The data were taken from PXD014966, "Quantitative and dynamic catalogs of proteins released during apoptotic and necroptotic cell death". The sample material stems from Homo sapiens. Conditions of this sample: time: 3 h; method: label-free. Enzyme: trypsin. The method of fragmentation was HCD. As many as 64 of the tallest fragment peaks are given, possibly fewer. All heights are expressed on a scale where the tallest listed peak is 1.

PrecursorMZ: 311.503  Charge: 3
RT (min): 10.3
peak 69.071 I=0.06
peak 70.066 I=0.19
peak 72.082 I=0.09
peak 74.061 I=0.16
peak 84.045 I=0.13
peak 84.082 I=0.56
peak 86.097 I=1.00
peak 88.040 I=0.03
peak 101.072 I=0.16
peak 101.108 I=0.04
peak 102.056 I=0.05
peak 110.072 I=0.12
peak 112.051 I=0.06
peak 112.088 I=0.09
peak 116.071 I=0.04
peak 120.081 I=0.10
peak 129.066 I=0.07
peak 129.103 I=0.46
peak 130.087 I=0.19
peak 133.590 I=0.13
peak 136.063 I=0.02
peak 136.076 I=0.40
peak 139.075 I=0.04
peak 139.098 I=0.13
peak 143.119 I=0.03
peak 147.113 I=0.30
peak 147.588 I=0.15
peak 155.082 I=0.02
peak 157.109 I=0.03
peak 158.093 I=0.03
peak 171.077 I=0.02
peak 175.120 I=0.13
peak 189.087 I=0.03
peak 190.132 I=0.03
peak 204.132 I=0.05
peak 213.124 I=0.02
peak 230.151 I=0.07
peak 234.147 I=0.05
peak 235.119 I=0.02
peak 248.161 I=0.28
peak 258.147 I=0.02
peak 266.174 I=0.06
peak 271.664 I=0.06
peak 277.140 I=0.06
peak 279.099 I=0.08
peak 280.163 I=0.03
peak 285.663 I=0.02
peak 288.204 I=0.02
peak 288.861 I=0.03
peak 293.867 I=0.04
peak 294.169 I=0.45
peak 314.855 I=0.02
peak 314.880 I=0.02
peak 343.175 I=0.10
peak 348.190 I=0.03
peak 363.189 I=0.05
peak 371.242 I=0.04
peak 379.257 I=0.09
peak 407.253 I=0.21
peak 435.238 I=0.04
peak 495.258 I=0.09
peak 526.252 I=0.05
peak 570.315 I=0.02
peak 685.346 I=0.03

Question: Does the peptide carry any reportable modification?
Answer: Negative.

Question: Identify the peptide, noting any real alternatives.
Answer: RHIYDTK
Probability: 0.99

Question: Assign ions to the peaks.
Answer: 74.061: y1(2+), 84.082: K-NH3 immonium, 86.097: L/I immonium, 88.040: D immonium, 101.108: K immonium, 110.072: H immonium, 112.088: R-NH3 immonium, 116.071: y2-NH3(2+), 129.103: y1-H2O, 130.087: y1-NH3, 136.076: Y immonium, 139.075: b2-NH3(2+), 147.113: y1, 147.588: b2(2+), 204.132: b3(2+), 230.151: y2-H2O, 248.161: y2, 266.174: a2, 277.140: b2-NH3, 279.099: int YD, 285.663: b4(2+), 294.169: b2, 343.175: b5(2+), 363.189: y3, 379.257: a3, 407.253: b3, 526.252: y4, 570.315: b4, 685.346: b5

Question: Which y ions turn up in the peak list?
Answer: y1, y2, y3 and y4.